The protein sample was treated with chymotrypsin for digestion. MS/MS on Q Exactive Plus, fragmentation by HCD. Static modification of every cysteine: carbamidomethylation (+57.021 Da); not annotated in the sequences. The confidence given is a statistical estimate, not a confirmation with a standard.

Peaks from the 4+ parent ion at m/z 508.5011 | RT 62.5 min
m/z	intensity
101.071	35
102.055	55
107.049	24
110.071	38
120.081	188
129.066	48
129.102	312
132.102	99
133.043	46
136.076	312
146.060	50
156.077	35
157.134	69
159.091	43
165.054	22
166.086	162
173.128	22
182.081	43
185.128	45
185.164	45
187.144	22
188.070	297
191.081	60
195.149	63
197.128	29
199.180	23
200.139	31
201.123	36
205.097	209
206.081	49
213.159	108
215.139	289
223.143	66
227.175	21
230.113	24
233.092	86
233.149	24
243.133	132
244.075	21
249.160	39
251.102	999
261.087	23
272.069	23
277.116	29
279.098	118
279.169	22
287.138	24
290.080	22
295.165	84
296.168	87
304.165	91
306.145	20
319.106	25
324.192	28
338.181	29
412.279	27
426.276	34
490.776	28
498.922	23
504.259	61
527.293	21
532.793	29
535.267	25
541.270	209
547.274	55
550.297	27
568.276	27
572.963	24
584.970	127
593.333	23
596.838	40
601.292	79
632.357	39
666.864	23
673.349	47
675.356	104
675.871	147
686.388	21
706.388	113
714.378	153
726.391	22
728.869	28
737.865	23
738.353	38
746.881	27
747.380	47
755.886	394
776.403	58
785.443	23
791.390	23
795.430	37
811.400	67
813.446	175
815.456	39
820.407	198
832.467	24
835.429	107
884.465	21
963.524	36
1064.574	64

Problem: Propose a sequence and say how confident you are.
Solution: DYLECSAKTKEGVREVF
Assignment confidence: very strong
Other contenders: none close

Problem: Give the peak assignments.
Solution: 166.086 (y_1) | 550.297 (y_4) | 706.388 (y_6) | 835.429 (y_7) | 963.524 (y_8) | 1064.574 (y_9) | 532.793 (y_9^2+) | 596.838 (y_10^2+) | 632.357 (y_11^2+) | 675.871 (y_12^2+) | 755.886 (y_13^2+) | 504.259 (y_13^3+) | 820.407 (y_14^2+) | 547.274 (y_14^3+) | 584.970 (y_15^3+) | 279.098 (b_2) | 666.864 (y_12-H2O^2+) | 746.881 (y_13-H2O^2+) | 747.380 (y_13-NH3^2+) | 811.400 (y_14-H2O^2+) | 261.087 (b_2-H2O) | 251.102 (a_2) | 200.139 (int AK) | 215.139 (int LE-CO) | 243.133 (int LE) | 272.069 (int EC-H2O) | 290.080 (int EC) | 319.106 (int CSA) | 102.055 (Imm-E) | 120.081 (Imm-F) | 133.043 (Imm-C(cam)) | 136.076 (Imm-Y)